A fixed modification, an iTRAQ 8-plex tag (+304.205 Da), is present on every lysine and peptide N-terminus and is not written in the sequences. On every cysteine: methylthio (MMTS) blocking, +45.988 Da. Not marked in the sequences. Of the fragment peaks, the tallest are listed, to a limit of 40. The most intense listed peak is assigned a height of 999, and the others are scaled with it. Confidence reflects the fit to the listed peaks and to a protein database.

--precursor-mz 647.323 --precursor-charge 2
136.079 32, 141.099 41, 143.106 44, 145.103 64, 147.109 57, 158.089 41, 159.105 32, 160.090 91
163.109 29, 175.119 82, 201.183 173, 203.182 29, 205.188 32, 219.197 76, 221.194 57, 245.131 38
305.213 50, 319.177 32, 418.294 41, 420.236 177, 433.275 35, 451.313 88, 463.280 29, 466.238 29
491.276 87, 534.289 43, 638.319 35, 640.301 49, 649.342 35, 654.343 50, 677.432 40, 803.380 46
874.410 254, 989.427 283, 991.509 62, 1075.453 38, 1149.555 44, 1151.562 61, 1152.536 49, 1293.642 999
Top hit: DAYSSFGSR [99%]
Modified residues: only the fixed ones
Molecular formula: C49[13C]7H84N15[15N]O19
Calculated monoisotopic mass: 1292.6304 Da
Bonds covered: 6 of 8
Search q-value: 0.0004
Stretches of unproven order: G7-S8
Peak identities: 136.079 -> imm. Y | 158.089 -> y1-NH3+ | 175.119 -> y1+ | 305.213 -> cleaved tag | 319.177 -> y3+ | 420.236 -> b1+ | 463.280 -> a2+ | 466.238 -> y4+ | 491.276 -> b2+ | 638.319 -> p-H2O++ | 640.301 -> y6+ | 654.343 -> b3+ | 803.380 -> y7+ | 874.410 -> y8+ | 1293.642 -> p+

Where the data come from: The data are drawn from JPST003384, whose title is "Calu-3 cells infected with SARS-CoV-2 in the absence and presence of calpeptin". The sample analysed here came from Homo sapiens. The sample: strain: Calu-3; material: cells. Proteins were proteolysed with trypsin. Measurements were performed with TripleTOF 5600 as the instrument.